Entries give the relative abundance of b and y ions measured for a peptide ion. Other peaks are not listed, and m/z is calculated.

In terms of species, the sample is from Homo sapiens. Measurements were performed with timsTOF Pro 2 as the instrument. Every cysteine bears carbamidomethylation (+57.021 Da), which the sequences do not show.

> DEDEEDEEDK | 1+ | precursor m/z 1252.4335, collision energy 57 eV
    391.182,"27" y3
    489.146,"98" b4
    520.225,"71" y4
    618.189,"95" b5
    635.252,"29" y5
    733.216,"63" b6
    862.258,"73" b7
    893.337,"51" y7
    1008.364,"90" y8
    1106.328,"100" b9
    1137.407,"51" y9

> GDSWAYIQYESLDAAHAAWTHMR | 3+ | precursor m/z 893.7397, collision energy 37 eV
    260.088,"67" b3
    306.159,"49" y2
    446.167,"25" b4
    517.204,"75" b5
    544.266,"51" y4
    576.280,"39" y10^2
    633.793,"82" y11^2
    680.267,"97" b6
    690.336,"58" y12^2
    730.345,"42" y5
    733.852,"66" y13^2
    793.352,"51" b7
    798.373,"70" y14^2
    801.382,"29" y6
    872.420,"32" y7
    879.904,"100" y15^2
    904.400,"14" b16^2
    921.410,"14" b8
    943.934,"73" y16^2
    1000.476,"96" y17^2
    1009.478,"16" y8
    1068.477,"29" b19^2
    1080.516,"32" y9
    1082.007,"58" y18^2
    1117.526,"54" y19^2
    1151.553,"49" y10
    1187.530,"18" b21^2

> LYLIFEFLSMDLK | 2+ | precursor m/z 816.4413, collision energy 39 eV
    260.197,"21" y2
    277.155,"77" b2
    390.239,"100" b3
    503.323,"25" b4
    506.264,"22" y4
    593.296,"60" y5
    650.391,"17" b5
    706.380,"57" y6
    779.434,"25" b6
    853.449,"61" y7
    982.491,"39" y8
    1129.560,"41" y9
    1355.728,"25" y11

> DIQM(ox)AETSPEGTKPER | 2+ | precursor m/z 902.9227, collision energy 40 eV
    401.214,"15" y3
    529.309,"23" y4
    575.249,"100" b5
    687.378,"17" y6
    704.292,"57" b6
    913.474,"60" y8
    1000.506,"34" y9
    1230.596,"34" y11

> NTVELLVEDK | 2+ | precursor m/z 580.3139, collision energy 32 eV
    216.098,"41" b2
    262.140,"100" y2
    315.166,"33" b3
    391.182,"60" y3
    444.209,"73" b4
    490.251,"60" y4
    557.293,"38" b5
    603.335,"53" y5
    716.419,"46" y6
    845.461,"83" y7
    944.530,"57" y8
    1045.578,"36" y9

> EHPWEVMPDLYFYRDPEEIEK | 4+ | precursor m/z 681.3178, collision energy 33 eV
    267.109,"33" b2
    276.155,"40" y2
    389.239,"20" y3
    518.282,"22" y4
    550.241,"52" b4
    663.322,"25" y10^2
    679.283,"27" b5
    699.313,"20" b11^2
    744.377,"38" y6
    744.854,"25" y11^2
    778.352,"61" b6
    801.396,"27" y12^2
    858.909,"48" y13^2
    859.404,"22" y7
    907.436,"100" y14^2
    909.392,"8" b7
    972.956,"54" y15^2
    1121.472,"9" b9

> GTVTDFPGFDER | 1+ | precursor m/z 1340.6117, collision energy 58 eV
    304.162,"37" y2
    359.193,"36" b4
    419.188,"52" y3
    623.278,"15" y5
    720.331,"33" y6
    867.400,"100" y7
    1166.500,"8" b11

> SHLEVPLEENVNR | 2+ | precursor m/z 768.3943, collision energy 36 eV
    225.098,"59" b2
    338.182,"100" b3
    467.225,"98" b4
    502.273,"37" y4
    566.293,"85" b5
    631.316,"11" y5
    663.346,"20" b6
    760.358,"53" y6
    873.442,"41" y7
    970.495,"33" y8
    1034.515,"29" b9
    1069.564,"9" y9
    1198.606,"50" y10
    1311.690,"20" y11

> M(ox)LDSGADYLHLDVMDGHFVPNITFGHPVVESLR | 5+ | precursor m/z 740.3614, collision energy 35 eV
    376.154,"83" b3
    400.237,"77" y7^2
    468.767,"100" y8^2
    603.346,"83" y5
    621.336,"61" y11^2
    734.899,"94" y13^2
    783.425,"74" y14^2
    789.352,"61" b14^2
    799.467,"32" y7
    906.494,"18" y16^2
    936.526,"36" y8
    1140.616,"15" y10

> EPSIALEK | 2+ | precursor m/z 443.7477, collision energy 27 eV
    276.155,"54" y2
    389.239,"83" y3
    460.277,"87" y4
    573.361,"81" y5
    611.340,"8" b6
    660.393,"100" y6
    757.445,"15" y7

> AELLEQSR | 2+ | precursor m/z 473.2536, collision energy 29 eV
    201.087,"19" b2
    262.151,"8" y2
    314.171,"8" b3
    390.210,"16" y3
    519.252,"51" y4
    632.336,"100" y5
    745.420,"50" y6
    874.463,"17" y7

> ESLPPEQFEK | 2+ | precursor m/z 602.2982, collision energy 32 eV
    217.082,"14" b2
    330.166,"19" b3
    427.219,"35" b4
    551.282,"24" y4
    680.325,"15" y5
    777.378,"100" y6
    781.373,"24" b7
    874.430,"82" y7
    987.515,"6" y8

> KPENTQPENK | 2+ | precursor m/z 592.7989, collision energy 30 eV
    390.198,"100" y3
    487.251,"71" y4
    570.288,"47" b5
    698.347,"82" b6
    830.400,"65" y7
    924.442,"35" b8
    959.443,"35" y8
    1056.496,"15" y9